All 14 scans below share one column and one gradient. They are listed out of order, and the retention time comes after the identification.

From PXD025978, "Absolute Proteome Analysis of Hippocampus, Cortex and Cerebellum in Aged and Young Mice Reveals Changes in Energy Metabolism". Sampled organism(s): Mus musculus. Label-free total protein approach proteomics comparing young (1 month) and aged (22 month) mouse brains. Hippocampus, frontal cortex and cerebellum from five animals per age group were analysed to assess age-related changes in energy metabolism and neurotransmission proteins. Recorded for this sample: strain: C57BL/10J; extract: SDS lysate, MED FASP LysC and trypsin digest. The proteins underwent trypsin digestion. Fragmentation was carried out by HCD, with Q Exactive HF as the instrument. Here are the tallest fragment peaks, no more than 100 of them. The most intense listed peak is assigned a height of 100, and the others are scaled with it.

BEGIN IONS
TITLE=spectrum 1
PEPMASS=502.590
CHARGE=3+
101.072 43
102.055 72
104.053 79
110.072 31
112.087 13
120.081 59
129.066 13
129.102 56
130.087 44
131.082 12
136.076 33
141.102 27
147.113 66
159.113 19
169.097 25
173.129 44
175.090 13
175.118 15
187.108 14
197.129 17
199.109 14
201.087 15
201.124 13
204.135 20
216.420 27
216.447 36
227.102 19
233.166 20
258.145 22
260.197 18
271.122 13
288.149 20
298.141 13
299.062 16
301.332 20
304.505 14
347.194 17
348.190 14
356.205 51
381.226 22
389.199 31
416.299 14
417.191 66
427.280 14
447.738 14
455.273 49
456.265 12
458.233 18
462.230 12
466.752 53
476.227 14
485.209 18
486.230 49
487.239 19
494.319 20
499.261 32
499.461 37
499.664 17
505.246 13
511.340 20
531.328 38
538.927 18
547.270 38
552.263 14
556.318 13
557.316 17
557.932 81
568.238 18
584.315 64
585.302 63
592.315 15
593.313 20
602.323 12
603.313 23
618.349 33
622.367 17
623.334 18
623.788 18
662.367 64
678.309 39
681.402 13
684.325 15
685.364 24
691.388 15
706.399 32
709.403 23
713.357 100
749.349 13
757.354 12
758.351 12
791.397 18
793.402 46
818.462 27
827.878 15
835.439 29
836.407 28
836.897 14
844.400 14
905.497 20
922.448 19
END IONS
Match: RQAVEEMMDRIK
Estimated confidence: 0.99
Identified fragments: 713.36 b6, 104.05 imm. M, 102.06 imm. E, 147.11 y1, 662.37 y5, 584.32 b5, 129.10 y1-H2O, 356.21 b3, 455.27 b4, 793.40 y6, 130.09 y1-NH3, 101.07 imm. Q, 531.33 y4, 685.36 a6, 922.45 y7, 623.79 b10++, 260.20 y2, 427.28 a4, 416.30 y3, 844.40 b7, 556.32 a5, 112.09 imm. R-NH3
Another precursor seems to contribute: EREAVQLMAEAEK [z=3] - 347.19 y3, 486.23 b4, 547.27 y5, 585.30 b5, 678.31 y6, 791.40 y7
tR = 48.6 min

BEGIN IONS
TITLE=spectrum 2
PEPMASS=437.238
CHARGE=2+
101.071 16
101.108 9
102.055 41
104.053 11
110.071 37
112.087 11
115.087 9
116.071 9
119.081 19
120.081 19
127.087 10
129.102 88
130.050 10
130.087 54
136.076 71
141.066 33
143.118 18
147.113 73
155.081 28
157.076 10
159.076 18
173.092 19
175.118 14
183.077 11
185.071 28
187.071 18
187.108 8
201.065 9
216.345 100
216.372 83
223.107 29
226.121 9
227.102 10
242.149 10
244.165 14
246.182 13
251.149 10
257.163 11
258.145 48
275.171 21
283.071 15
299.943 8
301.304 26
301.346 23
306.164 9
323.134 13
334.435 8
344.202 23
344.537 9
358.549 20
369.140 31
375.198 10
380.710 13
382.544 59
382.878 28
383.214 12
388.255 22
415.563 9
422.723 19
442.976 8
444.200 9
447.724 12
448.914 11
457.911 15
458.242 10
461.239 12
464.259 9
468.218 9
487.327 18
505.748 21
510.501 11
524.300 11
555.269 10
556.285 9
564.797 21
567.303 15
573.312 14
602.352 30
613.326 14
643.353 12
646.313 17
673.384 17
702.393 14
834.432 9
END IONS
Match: EAADVIQK
Estimated confidence: 0.99
Identified fragments: 129.10 y1-H2O, 147.11 y1, 130.09 y1-NH3, 258.15 y2-NH3, 102.06 a1, 369.14 b4-H2O, 602.35 y5, 388.26 y3, 275.17 y2, 173.09 a2, 487.33 y4, 673.38 y6, 101.07 imm. Q, 244.17 y4++, 183.08 b2-H2O, 257.16 y2-H2O, 101.11 imm. K
tR = 24.3 min

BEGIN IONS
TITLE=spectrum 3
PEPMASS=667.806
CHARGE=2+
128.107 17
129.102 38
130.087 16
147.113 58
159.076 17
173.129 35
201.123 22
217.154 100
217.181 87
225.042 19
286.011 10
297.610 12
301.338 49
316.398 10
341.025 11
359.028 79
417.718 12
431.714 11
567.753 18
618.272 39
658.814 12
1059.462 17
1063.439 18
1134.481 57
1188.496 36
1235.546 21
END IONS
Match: VTASDRYCYEK
Estimated confidence: 0.99
Identified fragments: 147.11 y1, 1134.48 y9, 618.27 y10++, 129.10 y1-H2O, 1188.50 b10, 173.13 a2, 201.12 b2, 1235.55 y10, 567.75 y9++, 1063.44 y8, 1059.46 b9, 159.08 int AS, 130.09 y1-NH3
tR = 24.8 min

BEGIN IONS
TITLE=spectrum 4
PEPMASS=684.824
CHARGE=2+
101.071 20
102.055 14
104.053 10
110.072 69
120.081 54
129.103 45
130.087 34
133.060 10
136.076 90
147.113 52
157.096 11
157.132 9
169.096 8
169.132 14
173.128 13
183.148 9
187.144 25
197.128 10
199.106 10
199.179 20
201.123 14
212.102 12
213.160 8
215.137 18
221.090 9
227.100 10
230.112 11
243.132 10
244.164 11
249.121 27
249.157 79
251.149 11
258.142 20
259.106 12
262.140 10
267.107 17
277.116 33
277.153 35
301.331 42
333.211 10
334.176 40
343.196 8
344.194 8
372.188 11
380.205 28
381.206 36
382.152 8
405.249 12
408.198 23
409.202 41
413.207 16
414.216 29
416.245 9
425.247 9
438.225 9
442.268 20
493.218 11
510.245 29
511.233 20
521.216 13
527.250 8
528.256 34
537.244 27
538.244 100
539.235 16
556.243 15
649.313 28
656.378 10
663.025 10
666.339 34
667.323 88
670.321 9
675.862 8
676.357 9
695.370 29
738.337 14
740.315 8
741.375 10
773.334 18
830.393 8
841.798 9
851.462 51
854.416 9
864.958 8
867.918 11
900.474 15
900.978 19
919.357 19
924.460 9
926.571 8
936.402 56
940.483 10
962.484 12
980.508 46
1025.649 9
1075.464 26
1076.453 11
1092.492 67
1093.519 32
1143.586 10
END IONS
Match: LYGVYCFRAYN
Estimated confidence: 0.99
Identified fragments: 538.24 y9-NH3++, 136.08 imm. Y, 249.16 a2, 1092.49 y9, 936.40 y7, 120.08 imm. F, 334.18 b3, 277.15 b2, 528.26 b9-H2O++, 1075.46 y9-NH3, 773.33 y6, 133.06 y1, 670.32 y5
tR = 81.7 min

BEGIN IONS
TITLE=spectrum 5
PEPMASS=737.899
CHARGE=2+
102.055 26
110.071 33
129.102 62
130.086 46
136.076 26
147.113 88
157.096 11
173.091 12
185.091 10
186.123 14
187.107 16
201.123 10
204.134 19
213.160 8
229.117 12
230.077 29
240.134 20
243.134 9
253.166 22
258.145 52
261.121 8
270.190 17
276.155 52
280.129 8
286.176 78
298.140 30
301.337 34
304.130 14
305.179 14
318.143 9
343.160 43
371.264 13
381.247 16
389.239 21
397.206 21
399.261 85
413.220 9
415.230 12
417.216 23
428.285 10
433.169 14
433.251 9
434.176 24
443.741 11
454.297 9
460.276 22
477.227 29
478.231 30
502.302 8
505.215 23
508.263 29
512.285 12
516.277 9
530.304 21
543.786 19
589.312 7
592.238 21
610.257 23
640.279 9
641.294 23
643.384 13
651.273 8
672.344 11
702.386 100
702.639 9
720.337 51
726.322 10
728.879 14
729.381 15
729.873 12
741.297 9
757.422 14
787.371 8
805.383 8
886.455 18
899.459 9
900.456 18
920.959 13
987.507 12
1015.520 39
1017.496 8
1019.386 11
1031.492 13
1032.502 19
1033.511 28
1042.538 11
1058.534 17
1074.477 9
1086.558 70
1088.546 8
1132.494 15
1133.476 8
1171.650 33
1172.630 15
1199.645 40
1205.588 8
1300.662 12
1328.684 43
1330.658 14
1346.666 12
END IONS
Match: LRYPINEEALEK
Estimated confidence: 0.99
Identified fragments: 147.11 y1, 1086.56 b9, 129.10 y1-H2O, 258.15 y2-H2O, 276.16 y2, 130.09 y1-NH3, 1328.68 b11, 1199.65 b10, 1015.52 b8, 1171.65 a10, 508.26 b8++, 102.06 imm. E, 136.08 imm. Y, 253.17 b2-NH3, 460.28 y4, 530.30 b4, 389.24 y3, 543.79 b9++, 270.19 b2, 729.38 parent-NH3++, 728.88 parent-H2O++, 757.42 b6, 643.38 b5, 443.74 b7++, 672.34 y11-H2O++, 1042.54 y9, 433.25 b3, 1205.59 y10, 589.31 y5
tR = 55.1 min

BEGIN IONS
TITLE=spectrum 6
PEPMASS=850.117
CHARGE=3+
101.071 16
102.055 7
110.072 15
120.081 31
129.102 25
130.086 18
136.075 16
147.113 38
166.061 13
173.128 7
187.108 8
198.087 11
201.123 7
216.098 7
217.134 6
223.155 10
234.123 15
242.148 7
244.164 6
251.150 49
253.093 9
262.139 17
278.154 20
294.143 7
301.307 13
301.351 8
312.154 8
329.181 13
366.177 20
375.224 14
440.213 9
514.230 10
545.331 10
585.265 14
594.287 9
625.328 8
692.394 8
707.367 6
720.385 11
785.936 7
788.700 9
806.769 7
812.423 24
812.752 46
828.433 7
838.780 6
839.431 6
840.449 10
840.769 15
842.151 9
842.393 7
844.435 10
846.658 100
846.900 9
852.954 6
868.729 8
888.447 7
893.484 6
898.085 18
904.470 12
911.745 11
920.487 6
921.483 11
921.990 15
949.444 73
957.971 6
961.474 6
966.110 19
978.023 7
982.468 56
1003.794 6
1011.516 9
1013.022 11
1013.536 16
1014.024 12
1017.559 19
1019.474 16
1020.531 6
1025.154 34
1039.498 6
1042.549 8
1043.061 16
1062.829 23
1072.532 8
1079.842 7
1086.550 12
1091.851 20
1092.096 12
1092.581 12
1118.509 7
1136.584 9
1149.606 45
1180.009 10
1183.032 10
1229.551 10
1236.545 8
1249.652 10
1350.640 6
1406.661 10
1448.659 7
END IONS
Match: LHDVELHQVAERVEALGQFVMK
Estimated confidence: 0.99
Identified fragments: 251.15 b2, 812.75 y21+++ M+1, 1149.61 y20++, 147.11 y1, 120.08 imm. F, 129.10 y1-H2O, 812.42 y21+++, 278.15 y2, 366.18 b3, 130.09 y1-NH3, 101.07 imm. Q, 110.07 imm. H, 921.99 y16++ M+1, 1086.55 b19++, 1092.10 y19++, 1013.02 b18++, 921.48 y16++, 223.16 a2, 844.44 b7, 594.29 b5, 1042.55 y18++, 102.06 imm. E, 978.02 y17++, 242.15 int ALG, 828.43 b14++, 707.37 b6, 852.95 y15++, 920.49 b16++, 893.48 y8
tR = 102.1 min

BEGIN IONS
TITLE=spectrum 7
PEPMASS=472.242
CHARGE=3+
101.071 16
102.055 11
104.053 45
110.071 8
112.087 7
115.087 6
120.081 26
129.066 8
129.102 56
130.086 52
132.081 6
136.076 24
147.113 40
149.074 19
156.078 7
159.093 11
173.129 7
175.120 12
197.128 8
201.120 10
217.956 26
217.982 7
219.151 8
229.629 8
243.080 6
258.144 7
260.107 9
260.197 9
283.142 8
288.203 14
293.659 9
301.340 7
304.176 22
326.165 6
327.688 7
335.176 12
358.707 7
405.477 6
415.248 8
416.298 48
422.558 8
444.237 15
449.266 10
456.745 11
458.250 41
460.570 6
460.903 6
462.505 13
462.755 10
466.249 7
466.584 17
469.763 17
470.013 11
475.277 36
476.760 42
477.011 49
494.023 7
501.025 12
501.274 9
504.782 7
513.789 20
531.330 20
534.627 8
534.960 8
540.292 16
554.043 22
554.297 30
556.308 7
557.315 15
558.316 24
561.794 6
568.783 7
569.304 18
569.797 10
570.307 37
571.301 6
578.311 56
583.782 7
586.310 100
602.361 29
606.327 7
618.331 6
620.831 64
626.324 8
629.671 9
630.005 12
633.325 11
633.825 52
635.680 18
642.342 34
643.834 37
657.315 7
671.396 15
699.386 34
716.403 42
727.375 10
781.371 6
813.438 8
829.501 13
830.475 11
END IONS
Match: MQEENIIPRER
Estimated confidence: 0.99
Identified fragments: 578.31 y9++, 633.83 y10-NH3++, 104.05 imm. M, 642.34 y10++, 513.79 y8++, 569.30 y9-H2O++, 540.29 y4-NH3, 101.07 imm. Q, 557.32 y4, 175.12 y1, 102.06 imm. E, 449.27 y7++, 569.80 y9-NH3++, 260.11 b2, 112.09 imm. R-NH3, 504.78 y8-H2O++, 243.08 b2-NH3
tR = 42.1 min

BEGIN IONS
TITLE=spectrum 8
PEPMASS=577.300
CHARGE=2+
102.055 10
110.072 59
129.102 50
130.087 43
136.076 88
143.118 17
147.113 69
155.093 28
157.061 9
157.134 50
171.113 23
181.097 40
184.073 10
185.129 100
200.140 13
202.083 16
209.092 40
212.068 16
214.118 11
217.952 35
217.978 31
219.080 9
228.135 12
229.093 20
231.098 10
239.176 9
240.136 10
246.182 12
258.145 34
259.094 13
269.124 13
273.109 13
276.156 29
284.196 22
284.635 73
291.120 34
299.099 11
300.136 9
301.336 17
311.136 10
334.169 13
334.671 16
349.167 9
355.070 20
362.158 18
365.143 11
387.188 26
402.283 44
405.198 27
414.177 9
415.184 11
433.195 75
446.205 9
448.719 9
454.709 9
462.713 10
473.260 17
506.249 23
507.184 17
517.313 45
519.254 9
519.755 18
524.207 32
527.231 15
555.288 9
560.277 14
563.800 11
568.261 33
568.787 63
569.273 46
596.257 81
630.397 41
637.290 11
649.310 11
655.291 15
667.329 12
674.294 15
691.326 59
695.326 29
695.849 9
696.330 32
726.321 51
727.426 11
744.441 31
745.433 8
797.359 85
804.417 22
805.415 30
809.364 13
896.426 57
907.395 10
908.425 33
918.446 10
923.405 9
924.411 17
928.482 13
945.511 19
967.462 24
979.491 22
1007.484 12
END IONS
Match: (pyro)-QPSNNLDRVK
Estimated confidence: 0.99
Identified fragments: 147.11 y1, 568.79 parent-NH3++, 129.10 y1-H2O, 517.31 y4, 402.28 y3, 130.09 y1-NH3, 630.40 y5, 209.09 b2, 181.10 a2, 908.43 b8, 524.21 b5, 744.44 y6, 979.49 a9, 945.51 y8, 507.18 b5-NH3, 473.26 y8++, 928.48 y8-NH3, 1007.48 b9, 246.18 y2, 637.29 b6, 454.71 b8++, 446.21 b8-NH3++
tR = 33.8 min

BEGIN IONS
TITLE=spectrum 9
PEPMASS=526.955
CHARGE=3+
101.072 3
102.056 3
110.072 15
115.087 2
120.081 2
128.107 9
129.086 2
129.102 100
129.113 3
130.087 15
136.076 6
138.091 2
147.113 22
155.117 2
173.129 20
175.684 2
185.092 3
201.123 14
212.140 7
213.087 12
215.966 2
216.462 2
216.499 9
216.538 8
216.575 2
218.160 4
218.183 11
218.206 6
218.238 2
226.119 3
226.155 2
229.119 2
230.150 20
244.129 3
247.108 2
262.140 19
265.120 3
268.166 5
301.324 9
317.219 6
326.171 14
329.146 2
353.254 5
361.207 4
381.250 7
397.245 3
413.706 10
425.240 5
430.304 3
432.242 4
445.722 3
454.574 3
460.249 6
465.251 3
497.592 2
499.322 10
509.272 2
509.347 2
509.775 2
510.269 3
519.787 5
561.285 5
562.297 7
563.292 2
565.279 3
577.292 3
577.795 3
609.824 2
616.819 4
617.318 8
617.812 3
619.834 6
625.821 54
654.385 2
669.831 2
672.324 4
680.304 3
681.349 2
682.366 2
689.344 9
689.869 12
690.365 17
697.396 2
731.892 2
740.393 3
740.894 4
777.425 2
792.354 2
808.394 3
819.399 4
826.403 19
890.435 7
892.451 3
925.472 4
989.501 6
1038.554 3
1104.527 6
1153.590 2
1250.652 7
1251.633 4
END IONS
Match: VTKPDLVHQEAVDK
Estimated confidence: 0.99
Identified fragments: 129.10 y1-H2O, 625.82 y11++, 147.11 y1, 230.15 int TK, 173.13 a2, 262.14 y2, 826.40 y7, 690.37 y12++ M+1, 110.07 imm. H, 130.09 y1-NH3, 326.17 int PDL, 201.12 b2, 213.09 int PD, 689.87 y12++, 413.71 y7++, 689.34 y6, 212.14 int TK-H2O, 562.30 int PDLVH, 460.25 y12+++, 519.79 y9++, 561.29 y5, 425.24 int PDLV, 925.47 y8, 616.82 y11-H2O++, 672.32 y6-NH3, 432.24 y4, 740.89 y13++ M+1, 361.21 y3, 577.80 y10++ M+1, 740.39 y13++, 101.07 imm. Q, 577.29 y10++, 1038.55 y9, 185.09 int PD-CO, 244.13 y2-H2O, 102.06 imm. E, 808.39 y7-H2O, 1153.59 y10, 609.82 b11++, 654.39 b6, 681.35 y12-NH3++, 226.16 int KP, 229.12 int DL, 329.15 int QEA
tR = 31.9 min

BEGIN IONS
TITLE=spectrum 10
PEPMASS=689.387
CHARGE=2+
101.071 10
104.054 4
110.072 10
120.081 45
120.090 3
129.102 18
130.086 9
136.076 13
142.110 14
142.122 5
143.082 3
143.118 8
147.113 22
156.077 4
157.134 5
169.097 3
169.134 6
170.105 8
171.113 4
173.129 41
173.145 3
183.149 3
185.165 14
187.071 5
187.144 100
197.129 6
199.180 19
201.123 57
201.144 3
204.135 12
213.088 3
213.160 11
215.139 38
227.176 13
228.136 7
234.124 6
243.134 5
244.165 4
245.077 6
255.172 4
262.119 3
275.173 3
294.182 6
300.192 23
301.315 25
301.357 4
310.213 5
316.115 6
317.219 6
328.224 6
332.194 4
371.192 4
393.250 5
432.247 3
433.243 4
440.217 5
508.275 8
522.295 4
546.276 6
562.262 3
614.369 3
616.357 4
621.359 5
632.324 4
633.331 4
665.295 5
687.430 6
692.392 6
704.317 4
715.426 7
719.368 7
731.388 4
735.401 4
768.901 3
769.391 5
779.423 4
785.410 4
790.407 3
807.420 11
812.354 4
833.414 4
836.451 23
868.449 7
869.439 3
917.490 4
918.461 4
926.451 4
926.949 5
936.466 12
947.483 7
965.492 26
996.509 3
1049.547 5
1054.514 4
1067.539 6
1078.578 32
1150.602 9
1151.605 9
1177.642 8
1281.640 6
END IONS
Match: SLVLETNLDVFK
Estimated confidence: 0.99
Identified fragments: 201.12 b2, 120.08 imm. F, 173.13 a2, 1078.58 y9, 965.49 y8, 300.19 b3, 836.45 y7, 147.11 y1, 129.10 y1-H2O, 130.09 y1-NH3, 508.28 y4, 1177.64 y10, 947.48 y8-H2O, 294.18 y2, 393.25 y3, 621.36 y5, 735.40 y6
tR = 100.1 min

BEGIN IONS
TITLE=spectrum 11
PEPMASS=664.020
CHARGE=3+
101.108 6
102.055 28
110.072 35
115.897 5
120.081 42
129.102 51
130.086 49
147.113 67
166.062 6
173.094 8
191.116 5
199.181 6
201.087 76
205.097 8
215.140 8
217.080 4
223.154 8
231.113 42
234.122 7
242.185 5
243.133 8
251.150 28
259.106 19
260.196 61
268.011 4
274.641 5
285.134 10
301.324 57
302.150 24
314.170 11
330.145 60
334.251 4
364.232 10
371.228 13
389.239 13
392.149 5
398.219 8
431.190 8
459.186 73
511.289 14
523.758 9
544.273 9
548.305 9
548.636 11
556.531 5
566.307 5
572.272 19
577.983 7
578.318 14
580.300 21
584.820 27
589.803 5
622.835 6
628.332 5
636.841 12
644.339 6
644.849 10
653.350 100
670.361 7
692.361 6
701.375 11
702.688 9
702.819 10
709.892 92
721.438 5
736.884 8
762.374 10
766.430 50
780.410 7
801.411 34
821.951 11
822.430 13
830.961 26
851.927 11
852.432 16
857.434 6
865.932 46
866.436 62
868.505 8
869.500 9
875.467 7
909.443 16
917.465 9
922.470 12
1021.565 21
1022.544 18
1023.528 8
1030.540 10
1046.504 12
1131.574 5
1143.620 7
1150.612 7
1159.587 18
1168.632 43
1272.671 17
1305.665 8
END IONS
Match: (pyro)-QFAEILHFTLRFDELK
Estimated confidence: 0.99
Identified fragments: 653.35 y10++, 709.89 y11++, 201.09 int AE, 459.19 b4, 147.11 y1, 866.44 b14++ M+1, 260.20 y2, 330.15 b3, 129.10 y1-H2O, 766.43 y12++, 130.09 y1-NH3, 865.93 b14++, 1168.63 y9, 120.08 imm. F, 231.11 a2, 110.07 imm. H, 801.41 b13++, 102.06 imm. E, 251.15 int LH, 584.82 y9++, 830.96 y13++, 302.15 a3, 1021.57 y8, 572.27 b5, 259.11 b2, 578.32 y14+++ M+1, 511.29 y8++, 371.23 y3-H2O, 389.24 y3, 922.47 b15++, 314.17 int AEI, 821.95 y13-H2O++, 701.38 y11-NH3++, 364.23 int ILH, 285.13 int HF, 544.27 a5, 223.15 int LH-CO, 398.22 int LHF, 431.19 a4, 215.14 int TL, 173.09 int AE-CO, 243.13 int EI, 577.98 y14+++, 670.36 b11++, 1150.61 y9-H2O, 101.11 imm. K, 644.34 y10-H2O++, 242.19 y2-H2O
tR = 105.5 min

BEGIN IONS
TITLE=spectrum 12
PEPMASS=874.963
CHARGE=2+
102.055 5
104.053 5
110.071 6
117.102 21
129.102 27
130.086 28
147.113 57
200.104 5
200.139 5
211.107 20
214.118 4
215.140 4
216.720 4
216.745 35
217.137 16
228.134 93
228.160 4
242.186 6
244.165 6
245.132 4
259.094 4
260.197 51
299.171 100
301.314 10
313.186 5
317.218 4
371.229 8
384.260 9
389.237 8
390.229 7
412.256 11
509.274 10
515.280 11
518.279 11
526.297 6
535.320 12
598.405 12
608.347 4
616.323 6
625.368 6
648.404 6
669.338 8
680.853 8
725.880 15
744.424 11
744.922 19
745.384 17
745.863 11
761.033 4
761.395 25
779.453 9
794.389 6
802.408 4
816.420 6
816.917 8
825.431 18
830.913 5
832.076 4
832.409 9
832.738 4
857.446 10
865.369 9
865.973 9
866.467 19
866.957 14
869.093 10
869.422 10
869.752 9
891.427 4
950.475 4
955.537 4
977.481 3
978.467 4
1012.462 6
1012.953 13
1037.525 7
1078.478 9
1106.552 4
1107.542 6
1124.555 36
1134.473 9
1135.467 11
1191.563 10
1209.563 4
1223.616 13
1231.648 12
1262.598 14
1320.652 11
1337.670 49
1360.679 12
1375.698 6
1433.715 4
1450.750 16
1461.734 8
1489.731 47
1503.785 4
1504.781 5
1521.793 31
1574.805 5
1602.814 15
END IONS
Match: VQAINVSSRFEEEIK
Estimated confidence: 0.99
Identified fragments: 299.17 b3, 228.13 b2, 147.11 y1, 260.20 y2, 1337.67 y11, 1489.73 b13, 1124.56 y9, 1521.79 y13, 130.09 y1-NH3, 129.10 y1-H2O, 761.40 y13++, 211.11 b2-NH3, 825.43 y14++, 1450.75 y12, 1602.81 b14, 725.88 y12++, 1223.62 y10, 1231.65 b11, 1360.68 b12, 412.26 b4, 518.28 y4, 1320.65 y11-NH3, 509.27 b5-NH3, 384.26 a4, 389.24 y3, 669.34 y11++, 680.85 b12++, 371.23 y3-H2O, 1461.73 a13, 816.92 y14-NH3++, 1037.53 y8, 526.30 b5, 816.42 y14-H2O++, 616.32 b11++, 625.37 b6, 794.39 y6, 242.19 y2-H2O, 1107.54 y9-NH3, 313.19 int QAI, 1504.78 y13-NH3, 200.14 a2, 200.10 int QA, 102.06 imm. E, 1503.79 y13-H2O, 955.54 b9, 1106.55 y9-H2O, 608.35 b6-NH3, 259.09 int EE, 1433.72 y12-NH3, 214.12 int NV
tR = 65.0 min

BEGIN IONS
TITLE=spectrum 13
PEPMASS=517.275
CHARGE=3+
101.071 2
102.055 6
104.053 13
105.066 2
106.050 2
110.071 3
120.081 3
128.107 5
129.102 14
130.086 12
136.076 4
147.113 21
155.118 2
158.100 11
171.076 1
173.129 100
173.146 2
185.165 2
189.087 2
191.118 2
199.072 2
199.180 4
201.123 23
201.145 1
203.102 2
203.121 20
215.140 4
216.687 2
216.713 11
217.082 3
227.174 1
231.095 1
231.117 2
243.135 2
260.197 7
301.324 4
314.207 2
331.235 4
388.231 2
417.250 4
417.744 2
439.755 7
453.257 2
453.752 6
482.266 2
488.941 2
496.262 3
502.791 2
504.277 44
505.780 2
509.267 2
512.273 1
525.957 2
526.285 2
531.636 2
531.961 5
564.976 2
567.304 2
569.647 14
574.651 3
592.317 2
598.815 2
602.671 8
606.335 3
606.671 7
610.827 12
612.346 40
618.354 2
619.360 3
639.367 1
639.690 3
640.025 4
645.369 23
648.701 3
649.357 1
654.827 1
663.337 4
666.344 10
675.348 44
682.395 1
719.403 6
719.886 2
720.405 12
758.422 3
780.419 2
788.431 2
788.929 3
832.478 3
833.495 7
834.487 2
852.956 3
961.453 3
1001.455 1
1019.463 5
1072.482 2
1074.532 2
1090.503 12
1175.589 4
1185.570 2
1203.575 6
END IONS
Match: SIESETVRTSEAIK
Estimated confidence: 0.99
Identified fragments: 173.13 a2, 675.35 y12++, 201.12 b2, 147.11 y1, 129.10 y1-H2O, 610.83 y11++, 130.09 y1-NH3, 666.34 y12-H2O++, 260.20 y2, 102.06 imm. E, 331.24 y3, 502.79 y9++, 314.21 y3-NH3
tR = 41.2 min

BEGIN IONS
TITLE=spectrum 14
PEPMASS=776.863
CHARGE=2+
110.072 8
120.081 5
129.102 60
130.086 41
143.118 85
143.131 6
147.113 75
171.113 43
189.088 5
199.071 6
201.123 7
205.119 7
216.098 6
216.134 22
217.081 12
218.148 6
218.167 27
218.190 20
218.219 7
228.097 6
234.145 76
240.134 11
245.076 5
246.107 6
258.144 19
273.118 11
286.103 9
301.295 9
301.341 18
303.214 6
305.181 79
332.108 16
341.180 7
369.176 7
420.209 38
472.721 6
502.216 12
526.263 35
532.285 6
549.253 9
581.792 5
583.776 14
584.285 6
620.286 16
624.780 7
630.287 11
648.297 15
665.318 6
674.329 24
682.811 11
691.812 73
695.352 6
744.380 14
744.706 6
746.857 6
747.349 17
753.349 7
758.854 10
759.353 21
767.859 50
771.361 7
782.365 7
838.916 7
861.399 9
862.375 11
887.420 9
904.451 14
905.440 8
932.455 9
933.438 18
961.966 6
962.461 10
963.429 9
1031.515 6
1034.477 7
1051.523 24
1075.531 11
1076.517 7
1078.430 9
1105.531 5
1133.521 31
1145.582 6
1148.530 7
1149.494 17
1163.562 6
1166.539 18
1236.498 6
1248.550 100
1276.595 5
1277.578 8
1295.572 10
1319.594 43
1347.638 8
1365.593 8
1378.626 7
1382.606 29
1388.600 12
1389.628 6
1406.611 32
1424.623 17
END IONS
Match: GLSEDFQRAEDASK
Estimated confidence: 0.99
Identified fragments: 1248.55 b11, 143.12 a2, 305.18 y3, 234.15 y2, 147.11 y1, 691.81 y12++, 129.10 y1-H2O, 767.86 parent-H2O++, 171.11 b2, 1319.59 b12, 130.09 y1-NH3, 420.21 y4, 526.26 y9++, 1406.61 b13, 1133.52 b10, 1382.61 y12, 1051.52 y9, 216.13 y2-H2O, 759.35 y7-NH3, 258.14 b3, 1166.54 y10, 933.44 b8, 620.29 y6, 332.11 int SED, 648.30 y11++, 583.78 y10++, 904.45 y8, 1388.60 b13-H2O, 217.08 int SE, 502.22 b5, 240.13 b3-H2O, 682.81 y12-H2O++, 1295.57 y11, 887.42 y8-NH3, 549.25 y5, 1365.59 y12-NH3, 1277.58 y11-H2O, 201.12 int LS, 369.18 b4-H2O, 1148.53 y10-H2O, 1378.63 a13, 624.78 b11++, 1034.48 y9-NH3, 199.07 int SE-H2O, 120.08 imm. F, 1105.53 a10, 189.09 int SE-CO, 245.08 int ED
tR = 46.8 min